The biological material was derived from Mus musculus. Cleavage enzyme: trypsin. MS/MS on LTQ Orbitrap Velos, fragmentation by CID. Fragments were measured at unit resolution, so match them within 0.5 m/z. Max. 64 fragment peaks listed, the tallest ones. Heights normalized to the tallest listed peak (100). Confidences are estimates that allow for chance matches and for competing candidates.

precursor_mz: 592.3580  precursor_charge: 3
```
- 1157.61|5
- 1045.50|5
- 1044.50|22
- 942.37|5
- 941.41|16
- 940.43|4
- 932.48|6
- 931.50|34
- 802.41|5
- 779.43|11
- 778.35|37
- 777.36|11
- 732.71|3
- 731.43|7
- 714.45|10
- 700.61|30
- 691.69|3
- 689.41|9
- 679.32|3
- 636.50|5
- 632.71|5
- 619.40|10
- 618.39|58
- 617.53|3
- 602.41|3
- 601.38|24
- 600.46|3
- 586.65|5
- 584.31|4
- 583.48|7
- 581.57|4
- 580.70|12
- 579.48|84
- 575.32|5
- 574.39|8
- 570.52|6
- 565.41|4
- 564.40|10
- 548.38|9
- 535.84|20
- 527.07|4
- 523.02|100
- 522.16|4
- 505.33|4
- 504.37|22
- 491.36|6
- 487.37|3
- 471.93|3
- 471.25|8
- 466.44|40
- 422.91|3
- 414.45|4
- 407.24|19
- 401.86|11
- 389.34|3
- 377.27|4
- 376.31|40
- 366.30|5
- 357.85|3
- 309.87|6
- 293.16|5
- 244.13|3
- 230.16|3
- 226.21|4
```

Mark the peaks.
376.31 y1 +K[TMT6plex]
504.37 y2 +Q
618.39 y3 +N
731.43 y4 +I
366.30 y4 2+
422.91 y5 2+ +L
689.41 b4
802.41 b5 +L
401.86 b5 2+
931.50 b6 +E
466.44 b6 2+
1044.50 b7 +L
523.02 b7 2+
1157.61 b8 +I
579.48 b8 2+
636.50 b9 2+ +N
700.61 b10 2+ +Q
601.38 y3-NH3
548.38 a3
714.45 y4-NH3 or y10-NH3 2+
377.27 y1 isotope
505.33 y2 isotope
602.41 y3-NH3 isotope
619.40 y3 isotope
932.48 b6 isotope
1045.50 b7 isotope

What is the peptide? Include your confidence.
[TMT6plex]-TMNILELINQK[TMT6plex]
Certainty: high, 99%

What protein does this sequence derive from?
Phospholipid-transporting ATPase IF (Atp11b, Q6DFW5), residues 725 to 735.

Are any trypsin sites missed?
There are none.

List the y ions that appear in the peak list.
y1, y2, y3, y4 and y5.